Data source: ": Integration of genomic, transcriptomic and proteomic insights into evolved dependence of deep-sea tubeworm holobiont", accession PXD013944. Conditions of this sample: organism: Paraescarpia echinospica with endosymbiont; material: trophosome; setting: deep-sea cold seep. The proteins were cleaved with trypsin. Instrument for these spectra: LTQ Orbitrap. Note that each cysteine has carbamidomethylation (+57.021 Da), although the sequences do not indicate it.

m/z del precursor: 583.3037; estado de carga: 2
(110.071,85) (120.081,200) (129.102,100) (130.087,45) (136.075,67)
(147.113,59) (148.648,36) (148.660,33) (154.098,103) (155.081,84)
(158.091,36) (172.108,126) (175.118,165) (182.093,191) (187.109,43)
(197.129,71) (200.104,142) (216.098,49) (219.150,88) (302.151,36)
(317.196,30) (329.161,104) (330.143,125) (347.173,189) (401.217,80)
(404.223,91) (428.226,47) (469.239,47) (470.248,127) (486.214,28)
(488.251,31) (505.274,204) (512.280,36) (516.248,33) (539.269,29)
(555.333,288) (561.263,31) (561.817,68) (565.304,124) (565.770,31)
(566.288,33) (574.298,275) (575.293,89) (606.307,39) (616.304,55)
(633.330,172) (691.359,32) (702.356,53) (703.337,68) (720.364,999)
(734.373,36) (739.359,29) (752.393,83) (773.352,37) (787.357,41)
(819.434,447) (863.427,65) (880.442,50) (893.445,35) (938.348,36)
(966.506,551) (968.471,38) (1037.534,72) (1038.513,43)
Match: QAFVSQTSAAR
Match confidence: confident, 99%
Elemental formula: C49H80N16O17; Calculated monoisotopic mass: 1164.5887 Da; Precursor mass error: +3.5 ppm; Share of listed intensity explained: 67%; Bonds covered: 9 of 10; Neutral mass: 1164.593 Da
Ions assigned:
- imm F, 120.081
- y_1-NH3, 158.091
- a_2, 172.108
- y_1, 175.118
- b_2-H2O, 182.093
- internal VS, 187.109
- b_2, 200.104
- internal SQ, 216.098
- y_3, 317.196
- b_3-H2O, 329.161
- b_3-NH3, 330.143
- b_3, 347.173
- y_8-H2O^2, 401.217
- y_4, 404.223
- b_4-H2O, 428.226
- y_5-NH3, 488.251
- y_5, 505.274
- b_5-NH3, 516.248
- parent-H2O^2, 574.298
- y_6-NH3, 616.304
- y_6, 633.330
- y_7-H2O, 702.356
- y_7-NH3, 703.337
- y_7, 720.364
- y_8, 819.434
- y_9, 966.506
- y_10, 1037.534